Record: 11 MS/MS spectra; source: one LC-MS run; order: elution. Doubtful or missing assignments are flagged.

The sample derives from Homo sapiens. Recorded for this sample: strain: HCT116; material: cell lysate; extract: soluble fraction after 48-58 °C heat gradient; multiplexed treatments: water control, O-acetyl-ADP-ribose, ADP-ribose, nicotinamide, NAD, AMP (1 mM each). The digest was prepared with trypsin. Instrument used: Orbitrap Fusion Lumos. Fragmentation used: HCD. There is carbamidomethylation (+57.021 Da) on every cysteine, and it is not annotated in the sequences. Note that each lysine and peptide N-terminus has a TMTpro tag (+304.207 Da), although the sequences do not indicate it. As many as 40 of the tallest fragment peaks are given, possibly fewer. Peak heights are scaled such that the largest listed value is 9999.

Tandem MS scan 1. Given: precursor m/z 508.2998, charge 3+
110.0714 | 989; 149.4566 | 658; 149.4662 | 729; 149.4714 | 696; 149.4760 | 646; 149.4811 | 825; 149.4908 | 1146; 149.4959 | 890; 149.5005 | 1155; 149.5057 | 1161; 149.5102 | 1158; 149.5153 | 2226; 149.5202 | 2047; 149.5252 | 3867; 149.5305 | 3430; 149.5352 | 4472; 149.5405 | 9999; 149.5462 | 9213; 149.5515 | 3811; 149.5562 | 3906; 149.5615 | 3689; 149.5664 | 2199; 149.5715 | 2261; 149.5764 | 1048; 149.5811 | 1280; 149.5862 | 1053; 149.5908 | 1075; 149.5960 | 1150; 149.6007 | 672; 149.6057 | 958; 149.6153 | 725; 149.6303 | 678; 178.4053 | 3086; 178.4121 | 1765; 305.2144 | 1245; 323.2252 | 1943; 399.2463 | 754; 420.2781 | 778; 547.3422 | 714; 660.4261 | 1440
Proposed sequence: EILHAM(ox)GK
Certainty: more likely than not, 75%
Alternatives: none close
Observed mass: 1521.878 Da
Annotation:
110.0714 | 989 (immonium H); 149.4566 | 658 (?); 149.4662 | 729 (?); 149.4714 | 696 (?); 149.4760 | 646 (?); 149.4811 | 825 (?); 149.4908 | 1146 (?); 149.4959 | 890 (?); 149.5005 | 1155 (?); 149.5057 | 1161 (?); 149.5102 | 1158 (?); 149.5153 | 2226 (?); 149.5202 | 2047 (?); 149.5252 | 3867 (?); 149.5305 | 3430 (?); 149.5352 | 4472 (?); 149.5405 | 9999 (?); 149.5462 | 9213 (?); 149.5515 | 3811 (?); 149.5562 | 3906 (?); 149.5615 | 3689 (?); 149.5664 | 2199 (?); 149.5715 | 2261 (?); 149.5764 | 1048 (?); 149.5811 | 1280 (?); 149.5862 | 1053 (?); 149.5908 | 1075 (?); 149.5960 | 1150 (?); 149.6007 | 672 (?); 149.6057 | 958 (?); 149.6153 | 725 (?); 149.6303 | 678 (?); 178.4053 | 3086 (?); 178.4121 | 1765 (?); 305.2144 | 1245 (cleaved tag); 323.2252 | 1943 (?); 399.2463 | 754 (b4(2+)); 420.2781 | 778 (?); 547.3422 | 714 (b2); 660.4261 | 1440 (b3)

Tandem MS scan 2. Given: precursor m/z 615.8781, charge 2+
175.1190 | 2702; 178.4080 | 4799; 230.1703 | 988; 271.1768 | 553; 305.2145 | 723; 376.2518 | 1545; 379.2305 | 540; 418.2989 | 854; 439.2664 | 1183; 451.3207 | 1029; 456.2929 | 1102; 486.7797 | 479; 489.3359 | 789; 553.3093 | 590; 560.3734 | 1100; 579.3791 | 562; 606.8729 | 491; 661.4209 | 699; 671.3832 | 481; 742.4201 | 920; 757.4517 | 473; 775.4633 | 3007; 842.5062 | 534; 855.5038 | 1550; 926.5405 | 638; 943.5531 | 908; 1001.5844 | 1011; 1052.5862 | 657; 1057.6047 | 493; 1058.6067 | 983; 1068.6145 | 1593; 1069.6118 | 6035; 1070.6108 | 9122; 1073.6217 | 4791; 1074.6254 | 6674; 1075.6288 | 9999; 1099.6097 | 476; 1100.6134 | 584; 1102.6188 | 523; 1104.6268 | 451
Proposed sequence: ALATNPALR
Certainty: almost certain, 99%
Alternatives: none close
Monoisotopic mass: 1229.7417 Da
Intensity explained: 26%
Species: Homo sapiens
Observed mass: 1229.742 Da
Annotation:
175.1190 | 2702 (y1); 178.4080 | 4799 (?); 230.1703 | 988 (?); 271.1768 | 553 (y2-NH3); 305.2145 | 723 (cleaved tag); 376.2518 | 1545 (b1); 379.2305 | 540 (?); 418.2989 | 854 (?); 439.2664 | 1183 (y4-NH3); 451.3207 | 1029 (?); 456.2929 | 1102 (y4); 486.7797 | 479 (?); 489.3359 | 789 (b2); 553.3093 | 590 (y5-NH3); 560.3734 | 1100 (b3); 579.3791 | 562 (?); 606.8729 | 491 (p-H2O(2+)); 661.4209 | 699 (b4); 671.3832 | 481 (y6); 742.4201 | 920 (y7); 757.4517 | 473 (b5-H2O); 775.4633 | 3007 (b5); 842.5062 | 534 (?); 855.5038 | 1550 (y8); 926.5405 | 638 (?); 943.5531 | 908 (b7); 1001.5844 | 1011 (?); 1052.5862 | 657 (?); 1057.6047 | 493 (?); 1058.6067 | 983 (?); 1068.6145 | 1593 (?); 1069.6118 | 6035 (?); 1070.6108 | 9122 (?); 1073.6217 | 4791 (?); 1074.6254 | 6674 (?); 1075.6288 | 9999 (?); 1099.6097 | 476 (?); 1100.6134 | 584 (?); 1102.6188 | 523 (?); 1104.6268 | 451 (?)

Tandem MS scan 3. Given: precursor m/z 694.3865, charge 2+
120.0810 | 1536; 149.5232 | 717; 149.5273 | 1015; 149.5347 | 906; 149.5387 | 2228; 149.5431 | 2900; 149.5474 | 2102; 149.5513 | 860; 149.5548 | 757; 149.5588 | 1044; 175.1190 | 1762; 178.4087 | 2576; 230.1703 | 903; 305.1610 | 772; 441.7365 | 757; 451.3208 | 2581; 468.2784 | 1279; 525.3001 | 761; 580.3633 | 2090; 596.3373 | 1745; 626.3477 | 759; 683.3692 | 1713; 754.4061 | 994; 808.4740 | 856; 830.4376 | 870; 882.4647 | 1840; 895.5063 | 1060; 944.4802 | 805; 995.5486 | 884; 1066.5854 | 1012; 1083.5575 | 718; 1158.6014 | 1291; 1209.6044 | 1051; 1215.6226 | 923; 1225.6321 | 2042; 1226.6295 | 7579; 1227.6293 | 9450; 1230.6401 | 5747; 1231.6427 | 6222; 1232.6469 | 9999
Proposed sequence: GYTQQLAFR
Certainty: highly likely, 90%
Alternatives: none close
Monoisotopic mass: 1386.7580 Da
Intensity explained: 12%
Observed mass: 1386.758 Da
Annotation:
120.0810 | 1536 (immonium F); 149.5232 | 717 (?); 149.5273 | 1015 (?); 149.5347 | 906 (?); 149.5387 | 2228 (?); 149.5431 | 2900 (?); 149.5474 | 2102 (?); 149.5513 | 860 (?); 149.5548 | 757 (?); 149.5588 | 1044 (?); 175.1190 | 1762 (y1); 178.4087 | 2576 (?); 230.1703 | 903 (?); 305.1610 | 772 (y2-NH3); 441.7365 | 757 (?); 451.3208 | 2581 (?); 468.2784 | 1279 (?); 525.3001 | 761 (b2); 580.3633 | 2090 (?); 596.3373 | 1745 (?); 626.3477 | 759 (b3); 683.3692 | 1713 (?); 754.4061 | 994 (b4); 808.4740 | 856 (?); 830.4376 | 870 (?); 882.4647 | 1840 (b5); 895.5063 | 1060 (?); 944.4802 | 805 (?); 995.5486 | 884 (b6); 1066.5854 | 1012 (b7); 1083.5575 | 718 (?); 1158.6014 | 1291 (?); 1209.6044 | 1051 (?); 1215.6226 | 923 (?); 1225.6321 | 2042 (?); 1226.6295 | 7579 (?); 1227.6293 | 9450 (?); 1230.6401 | 5747 (?); 1231.6427 | 6222 (?); 1232.6469 | 9999 (?)

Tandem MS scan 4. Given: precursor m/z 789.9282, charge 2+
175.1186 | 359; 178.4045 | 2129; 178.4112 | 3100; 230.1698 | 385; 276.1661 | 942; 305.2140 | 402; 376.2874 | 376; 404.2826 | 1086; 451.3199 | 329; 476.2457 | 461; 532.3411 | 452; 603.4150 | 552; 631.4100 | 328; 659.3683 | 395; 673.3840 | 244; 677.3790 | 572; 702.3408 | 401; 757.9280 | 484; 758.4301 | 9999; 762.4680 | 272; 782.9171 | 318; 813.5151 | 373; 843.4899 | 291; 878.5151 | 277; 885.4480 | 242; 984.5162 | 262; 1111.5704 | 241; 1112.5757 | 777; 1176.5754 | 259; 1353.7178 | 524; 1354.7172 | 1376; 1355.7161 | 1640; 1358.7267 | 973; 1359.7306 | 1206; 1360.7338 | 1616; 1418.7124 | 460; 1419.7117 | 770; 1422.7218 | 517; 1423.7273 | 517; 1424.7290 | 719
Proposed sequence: VQVM(ox)VPEAETR
Certainty: highly likely, 90%
Alternatives: none close
Monoisotopic mass: 1577.8408 Da
Intensity explained: 18%
Observed mass: 1577.842 Da
Annotation:
175.1186 | 359 (y1); 178.4045 | 2129 (?); 178.4112 | 3100 (?); 230.1698 | 385 (?); 276.1661 | 942 (y2); 305.2140 | 402 (cleaved tag); 376.2874 | 376 (a1); 404.2826 | 1086 (b1); 451.3199 | 329 (?); 476.2457 | 461 (y4); 532.3411 | 452 (b2); 603.4150 | 552 (a3); 631.4100 | 328 (b3); 659.3683 | 395 (?); 673.3840 | 244 (?); 677.3790 | 572 (?); 702.3408 | 401 (y6); 757.9280 | 484 (p-CH4SO(2+)); 758.4301 | 9999 (?); 762.4680 | 272 (?); 782.9171 | 318 (?); 813.5151 | 373 (b5-CH4SO); 843.4899 | 291 (?); 878.5151 | 277 (?); 885.4480 | 242 (?); 984.5162 | 262 (?); 1111.5704 | 241 (y10-CH4SO); 1112.5757 | 777 (?); 1176.5754 | 259 (?); 1353.7178 | 524 (?); 1354.7172 | 1376 (?); 1355.7161 | 1640 (?); 1358.7267 | 973 (?); 1359.7306 | 1206 (?); 1360.7338 | 1616 (?); 1418.7124 | 460 (?); 1419.7117 | 770 (?); 1422.7218 | 517 (?); 1423.7273 | 517 (?); 1424.7290 | 719 (?)

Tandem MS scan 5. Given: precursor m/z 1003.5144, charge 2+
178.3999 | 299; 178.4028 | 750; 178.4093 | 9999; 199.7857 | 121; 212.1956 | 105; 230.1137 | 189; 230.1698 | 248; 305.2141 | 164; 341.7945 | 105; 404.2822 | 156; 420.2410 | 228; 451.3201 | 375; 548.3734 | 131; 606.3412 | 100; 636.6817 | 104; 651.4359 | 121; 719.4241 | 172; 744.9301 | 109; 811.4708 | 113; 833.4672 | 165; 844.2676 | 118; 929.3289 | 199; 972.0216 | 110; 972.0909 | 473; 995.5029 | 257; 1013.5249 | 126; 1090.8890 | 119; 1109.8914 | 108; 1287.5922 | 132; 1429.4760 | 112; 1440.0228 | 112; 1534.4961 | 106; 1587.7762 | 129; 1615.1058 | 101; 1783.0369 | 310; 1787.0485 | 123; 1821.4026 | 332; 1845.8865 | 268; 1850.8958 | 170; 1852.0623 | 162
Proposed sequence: DSVLNCSDCSIK
Certainty: highly likely, 90%
Alternatives: none close
Monoisotopic mass: 2005.0106 Da
Intensity explained: 10%
Species: Homo sapiens
Observed mass: 2005.014 Da
Annotation:
178.3999 | 299 (?); 178.4028 | 750 (?); 178.4093 | 9999 (?); 199.7857 | 121 (?); 212.1956 | 105 (?); 230.1137 | 189 (?); 230.1698 | 248 (?); 305.2141 | 164 (cleaved tag); 341.7945 | 105 (?); 404.2822 | 156 (?); 420.2410 | 228 (b1); 451.3201 | 375 (y1); 548.3734 | 131 (?); 606.3412 | 100 (b3); 636.6817 | 104 (?); 651.4359 | 121 (y3); 719.4241 | 172 (b4); 744.9301 | 109 (?); 811.4708 | 113 (y4); 833.4672 | 165 (b5); 844.2676 | 118 (?); 929.3289 | 199 (?); 972.0216 | 110 (?); 972.0909 | 473 (?); 995.5029 | 257 (?); 1013.5249 | 126 (y6); 1090.8890 | 119 (?); 1109.8914 | 108 (?); 1287.5922 | 132 (y8); 1429.4760 | 112 (?); 1440.0228 | 112 (?); 1534.4961 | 106 (?); 1587.7762 | 129 (?); 1615.1058 | 101 (?); 1783.0369 | 310 (?); 1787.0485 | 123 (?); 1821.4026 | 332 (?); 1845.8865 | 268 (?); 1850.8958 | 170 (?); 1852.0623 | 162 (?)

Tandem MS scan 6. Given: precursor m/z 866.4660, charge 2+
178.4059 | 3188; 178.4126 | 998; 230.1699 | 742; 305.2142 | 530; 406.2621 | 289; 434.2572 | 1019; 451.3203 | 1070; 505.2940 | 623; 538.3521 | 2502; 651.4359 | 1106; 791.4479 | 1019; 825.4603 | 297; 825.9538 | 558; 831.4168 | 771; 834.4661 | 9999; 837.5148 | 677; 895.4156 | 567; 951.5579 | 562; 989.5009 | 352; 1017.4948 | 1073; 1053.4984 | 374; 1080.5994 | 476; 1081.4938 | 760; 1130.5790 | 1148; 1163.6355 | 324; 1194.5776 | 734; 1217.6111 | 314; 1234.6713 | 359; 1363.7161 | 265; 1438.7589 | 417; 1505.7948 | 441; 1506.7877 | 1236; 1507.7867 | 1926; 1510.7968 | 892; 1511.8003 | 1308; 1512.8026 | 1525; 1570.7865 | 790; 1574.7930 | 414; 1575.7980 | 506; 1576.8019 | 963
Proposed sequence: EAM(ox)ENWISK
Certainty: almost certain, 99%
Alternatives: none close
Monoisotopic mass: 1730.9159 Da
Intensity explained: 59%
Species: Homo sapiens
Observed mass: 1730.917 Da
Annotation:
178.4059 | 3188 (?); 178.4126 | 998 (?); 230.1699 | 742 (?); 305.2142 | 530 (cleaved tag); 406.2621 | 289 (a1); 434.2572 | 1019 (b1); 451.3203 | 1070 (y1); 505.2940 | 623 (b2); 538.3521 | 2502 (y2); 651.4359 | 1106 (y3); 791.4479 | 1019 (?); 825.4603 | 297 (?); 825.9538 | 558 (?); 831.4168 | 771 (b5-CH4SO); 834.4661 | 9999 (p-CH4SO(2+)); 837.5148 | 677 (y4); 895.4156 | 567 (b5); 951.5579 | 562 (y5); 989.5009 | 352 (?); 1017.4948 | 1073 (b6-CH4SO); 1053.4984 | 374 (a6); 1080.5994 | 476 (y6); 1081.4938 | 760 (b6); 1130.5790 | 1148 (b7-CH4SO); 1163.6355 | 324 (y7-CH4SO); 1194.5776 | 734 (b7); 1217.6111 | 314 (b8-CH4SO); 1234.6713 | 359 (y8-CH4SO); 1363.7161 | 265 (?); 1438.7589 | 417 (?); 1505.7948 | 441 (?); 1506.7877 | 1236 (?); 1507.7867 | 1926 (?); 1510.7968 | 892 (?); 1511.8003 | 1308 (?); 1512.8026 | 1525 (?); 1570.7865 | 790 (?); 1574.7930 | 414 (?); 1575.7980 | 506 (?); 1576.8019 | 963 (?)

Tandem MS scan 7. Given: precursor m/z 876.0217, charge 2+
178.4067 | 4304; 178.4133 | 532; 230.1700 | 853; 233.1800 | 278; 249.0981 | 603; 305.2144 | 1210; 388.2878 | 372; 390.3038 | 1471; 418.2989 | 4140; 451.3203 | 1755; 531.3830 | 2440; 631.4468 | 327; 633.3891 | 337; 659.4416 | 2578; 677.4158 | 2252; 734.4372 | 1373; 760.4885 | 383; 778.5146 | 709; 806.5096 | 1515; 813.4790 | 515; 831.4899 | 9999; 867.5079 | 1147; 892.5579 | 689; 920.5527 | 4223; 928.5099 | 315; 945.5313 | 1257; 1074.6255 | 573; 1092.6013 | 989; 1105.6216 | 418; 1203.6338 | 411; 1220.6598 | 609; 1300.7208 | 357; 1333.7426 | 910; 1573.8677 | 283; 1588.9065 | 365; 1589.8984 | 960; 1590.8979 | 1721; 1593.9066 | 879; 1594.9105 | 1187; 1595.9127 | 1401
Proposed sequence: IIQFNPGPEK
Certainty: almost certain, 99%
Alternatives: none close
Monoisotopic mass: 1750.0275 Da
Intensity explained: 74%
Species: Homo sapiens
Observed mass: 1750.029 Da
Annotation:
178.4067 | 4304 (?); 178.4133 | 532 (?); 230.1700 | 853 (?); 233.1800 | 278 (?); 249.0981 | 603 (?); 305.2144 | 1210 (cleaved tag); 388.2878 | 372 (?); 390.3038 | 1471 (a1); 418.2989 | 4140 (b1); 451.3203 | 1755 (y1); 531.3830 | 2440 (b2); 631.4468 | 327 (a3); 633.3891 | 337 (?); 659.4416 | 2578 (b3); 677.4158 | 2252 (y3); 734.4372 | 1373 (y4); 760.4885 | 383 (?); 778.5146 | 709 (a4); 806.5096 | 1515 (b4); 813.4790 | 515 (y5-H2O); 831.4899 | 9999 (y5); 867.5079 | 1147 (p-NH3(2+)); 892.5579 | 689 (a5); 920.5527 | 4223 (b5); 928.5099 | 315 (y6-NH3); 945.5313 | 1257 (y6); 1074.6255 | 573 (b7); 1092.6013 | 989 (y7); 1105.6216 | 418 (?); 1203.6338 | 411 (y8-NH3); 1220.6598 | 609 (y8); 1300.7208 | 357 (b9); 1333.7426 | 910 (y9); 1573.8677 | 283 (?); 1588.9065 | 365 (?); 1589.8984 | 960 (?); 1590.8979 | 1721 (?); 1593.9066 | 879 (?); 1594.9105 | 1187 (?); 1595.9127 | 1401 (?)

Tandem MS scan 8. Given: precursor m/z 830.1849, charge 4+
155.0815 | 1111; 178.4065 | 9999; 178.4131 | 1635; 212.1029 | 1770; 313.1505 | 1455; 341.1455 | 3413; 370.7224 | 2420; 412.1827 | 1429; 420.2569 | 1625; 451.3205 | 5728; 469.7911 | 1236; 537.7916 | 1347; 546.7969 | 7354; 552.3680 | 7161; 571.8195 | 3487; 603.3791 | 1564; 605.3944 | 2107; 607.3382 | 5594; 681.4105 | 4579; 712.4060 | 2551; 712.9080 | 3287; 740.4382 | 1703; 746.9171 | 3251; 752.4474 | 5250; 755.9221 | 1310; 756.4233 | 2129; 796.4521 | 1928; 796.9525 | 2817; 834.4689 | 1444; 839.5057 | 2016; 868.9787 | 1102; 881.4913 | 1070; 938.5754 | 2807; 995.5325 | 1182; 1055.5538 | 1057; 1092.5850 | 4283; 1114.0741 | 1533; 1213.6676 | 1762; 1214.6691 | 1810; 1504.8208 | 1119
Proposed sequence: LGQHVVGM(ox)APLSVGSLDDEPGGEAETK
Certainty: almost certain, 99%
Alternatives: none close
Monoisotopic mass: 3316.7106 Da
Intensity explained: 82%
Species: Homo sapiens
Observed mass: 3316.710 Da
Annotation:
155.0815 | 1111 (int(PG)); 178.4065 | 9999 (?); 178.4131 | 1635 (?); 212.1029 | 1770 (int(PGG)); 313.1505 | 1455 (?); 341.1455 | 3413 (int(EPGG)); 370.7224 | 2420 (b4(2+)); 412.1827 | 1429 (int(PGGEA)); 420.2569 | 1625 (b5(2+)); 451.3205 | 5728 (y1); 469.7911 | 1236 (b6(2+)); 537.7916 | 1347 (y8-H2O(2+)); 546.7969 | 7354 (y8(2+)); 552.3680 | 7161 (y2); 571.8195 | 3487 (b8(2+)); 603.3791 | 1564 (b3); 605.3944 | 2107 (?); 607.3382 | 5594 (b9(2+)); 681.4105 | 4579 (y3); 712.4060 | 2551 (b11(2+)); 712.9080 | 3287 (b11(2+) isotope); 740.4382 | 1703 (b4); 746.9171 | 3251 (b12-H2O(2+)); 752.4474 | 5250 (y4); 755.9221 | 1310 (b12(2+)); 756.4233 | 2129 (b12(2+) isotope); 796.4521 | 1928 (b13-H2O(2+)); 796.9525 | 2817 (b13-H2O(2+) isotope); 834.4689 | 1444 (?); 839.5057 | 2016 (b5); 868.9787 | 1102 (b15-NH3(2+)); 881.4913 | 1070 (y5); 938.5754 | 2807 (b6); 995.5325 | 1182 (y7); 1055.5538 | 1057 (?); 1092.5850 | 4283 (y8); 1114.0741 | 1533 (?); 1213.6676 | 1762 (b9); 1214.6691 | 1810 (b9 isotope); 1504.8208 | 1119 (?)

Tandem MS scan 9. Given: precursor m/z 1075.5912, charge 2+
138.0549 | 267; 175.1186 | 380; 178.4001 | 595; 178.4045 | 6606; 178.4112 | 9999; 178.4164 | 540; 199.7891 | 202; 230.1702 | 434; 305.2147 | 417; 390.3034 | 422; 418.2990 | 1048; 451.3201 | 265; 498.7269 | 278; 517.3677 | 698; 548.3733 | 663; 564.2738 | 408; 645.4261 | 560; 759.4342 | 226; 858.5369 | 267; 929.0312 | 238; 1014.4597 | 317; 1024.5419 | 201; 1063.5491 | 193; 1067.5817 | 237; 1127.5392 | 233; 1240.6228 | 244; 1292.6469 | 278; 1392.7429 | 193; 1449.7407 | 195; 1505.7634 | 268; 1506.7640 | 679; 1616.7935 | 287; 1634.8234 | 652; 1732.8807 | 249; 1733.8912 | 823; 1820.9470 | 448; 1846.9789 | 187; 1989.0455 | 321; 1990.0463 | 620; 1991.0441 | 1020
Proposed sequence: LVQGGVFQEEAVTEALR
Certainty: highly likely, 90%
Alternatives: none close
Monoisotopic mass: 2149.1704 Da
Intensity explained: 16%
Species: Homo sapiens
Observed mass: 2149.168 Da
Annotation:
138.0549 | 267 (?); 175.1186 | 380 (y1); 178.4001 | 595 (?); 178.4045 | 6606 (?); 178.4112 | 9999 (?); 178.4164 | 540 (?); 199.7891 | 202 (?); 230.1702 | 434 (?); 305.2147 | 417 (cleaved tag); 390.3034 | 422 (a1); 418.2990 | 1048 (b1); 451.3201 | 265 (?); 498.7269 | 278 (?); 517.3677 | 698 (b2); 548.3733 | 663 (?); 564.2738 | 408 (?); 645.4261 | 560 (b3); 759.4342 | 226 (y7); 858.5369 | 267 (b6); 929.0312 | 238 (?); 1014.4597 | 317 (?); 1024.5419 | 201 (?); 1063.5491 | 193 (?); 1067.5817 | 237 (?); 1127.5392 | 233 (?); 1240.6228 | 244 (?); 1292.6469 | 278 (y11); 1392.7429 | 193 (?); 1449.7407 | 195 (?); 1505.7634 | 268 (y14); 1506.7640 | 679 (?); 1616.7935 | 287 (y15-NH3); 1634.8234 | 652 (?); 1732.8807 | 249 (y16); 1733.8912 | 823 (?); 1820.9470 | 448 (?); 1846.9789 | 187 (?); 1989.0455 | 321 (?); 1990.0463 | 620 (?); 1991.0441 | 1020 (?)
Another precursor seems to contribute: SQMESM(ox)LISGYALNCVVGSQGM(ox)PK, charge 3, m/z 1076.54; its peaks: 451.3201 is y1, 548.3733 is y2, 1014.4597 is b6, 1024.5419 is y7, 1127.5392 is b7, 1240.6228 is b8

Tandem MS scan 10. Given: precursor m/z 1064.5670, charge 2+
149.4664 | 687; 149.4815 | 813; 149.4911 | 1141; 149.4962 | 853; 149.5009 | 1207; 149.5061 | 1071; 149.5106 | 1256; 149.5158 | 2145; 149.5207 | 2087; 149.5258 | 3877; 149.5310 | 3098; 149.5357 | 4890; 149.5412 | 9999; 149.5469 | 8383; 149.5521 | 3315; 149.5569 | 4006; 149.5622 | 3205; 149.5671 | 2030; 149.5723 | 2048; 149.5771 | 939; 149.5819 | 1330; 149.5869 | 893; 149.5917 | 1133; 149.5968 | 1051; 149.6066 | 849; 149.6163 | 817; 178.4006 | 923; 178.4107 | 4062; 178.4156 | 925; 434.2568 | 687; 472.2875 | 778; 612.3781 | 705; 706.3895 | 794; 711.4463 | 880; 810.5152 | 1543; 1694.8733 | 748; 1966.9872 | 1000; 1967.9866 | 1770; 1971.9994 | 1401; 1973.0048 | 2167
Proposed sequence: ENYLEENLLYAPSLR
Certainty: about even, 60%
Alternatives: none close
Observed mass: 2127.119 Da
Annotation:
149.4664 | 687 (?); 149.4815 | 813 (?); 149.4911 | 1141 (?); 149.4962 | 853 (?); 149.5009 | 1207 (?); 149.5061 | 1071 (?); 149.5106 | 1256 (?); 149.5158 | 2145 (?); 149.5207 | 2087 (?); 149.5258 | 3877 (?); 149.5310 | 3098 (?); 149.5357 | 4890 (?); 149.5412 | 9999 (?); 149.5469 | 8383 (?); 149.5521 | 3315 (?); 149.5569 | 4006 (?); 149.5622 | 3205 (?); 149.5671 | 2030 (?); 149.5723 | 2048 (?); 149.5771 | 939 (?); 149.5819 | 1330 (?); 149.5869 | 893 (?); 149.5917 | 1133 (?); 149.5968 | 1051 (?); 149.6066 | 849 (?); 149.6163 | 817 (?); 178.4006 | 923 (?); 178.4107 | 4062 (?); 178.4156 | 925 (?); 434.2568 | 687 (b1); 472.2875 | 778 (y4); 612.3781 | 705 (?); 706.3895 | 794 (y6); 711.4463 | 880 (?); 810.5152 | 1543 (?); 1694.8733 | 748 (y14); 1966.9872 | 1000 (?); 1967.9866 | 1770 (?); 1971.9994 | 1401 (?); 1973.0048 | 2167 (?)

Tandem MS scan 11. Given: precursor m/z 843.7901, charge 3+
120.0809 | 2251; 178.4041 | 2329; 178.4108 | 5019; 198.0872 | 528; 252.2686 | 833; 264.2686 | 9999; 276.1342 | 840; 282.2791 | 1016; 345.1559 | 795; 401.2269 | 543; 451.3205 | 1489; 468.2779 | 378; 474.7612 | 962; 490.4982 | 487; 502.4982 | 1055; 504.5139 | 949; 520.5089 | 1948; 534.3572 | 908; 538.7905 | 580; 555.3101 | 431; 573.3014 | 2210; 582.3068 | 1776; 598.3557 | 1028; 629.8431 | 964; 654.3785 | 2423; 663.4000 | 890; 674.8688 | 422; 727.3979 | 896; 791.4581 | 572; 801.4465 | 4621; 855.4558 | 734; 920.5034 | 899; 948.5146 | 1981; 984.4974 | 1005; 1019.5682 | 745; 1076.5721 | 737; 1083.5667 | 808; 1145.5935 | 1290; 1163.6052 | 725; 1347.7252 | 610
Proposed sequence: YSVFFQSLAVVEQEM(ox)K
Certainty: almost certain, 99%
Alternatives: none close
Monoisotopic mass: 2528.3482 Da
Intensity explained: 43%
Species: Homo sapiens
Observed mass: 2528.348 Da
Annotation:
120.0809 | 2251 (immonium F); 178.4041 | 2329 (?); 178.4108 | 5019 (?); 198.0872 | 528 (?); 252.2686 | 833 (?); 264.2686 | 9999 (?); 276.1342 | 840 (?); 282.2791 | 1016 (?); 345.1559 | 795 (?); 401.2269 | 543 (?); 451.3205 | 1489 (y1); 468.2779 | 378 (b1); 474.7612 | 962 (?); 490.4982 | 487 (?); 502.4982 | 1055 (?); 504.5139 | 949 (?); 520.5089 | 1948 (?); 534.3572 | 908 (y2-CH4SO); 538.7905 | 580 (?); 555.3101 | 431 (b2); 573.3014 | 2210 (?); 582.3068 | 1776 (?); 598.3557 | 1028 (y2); 629.8431 | 964 (?); 654.3785 | 2423 (b3); 663.4000 | 890 (y3-CH4SO); 674.8688 | 422 (?); 727.3979 | 896 (y3); 791.4581 | 572 (y4-CH4SO); 801.4465 | 4621 (b4); 855.4558 | 734 (y4); 920.5034 | 899 (y5-CH4SO); 948.5146 | 1981 (b5); 984.4974 | 1005 (y5); 1019.5682 | 745 (y6-CH4SO); 1076.5721 | 737 (b6); 1083.5667 | 808 (y6); 1145.5935 | 1290 (b7-H2O); 1163.6052 | 725 (b7); 1347.7252 | 610 (b9)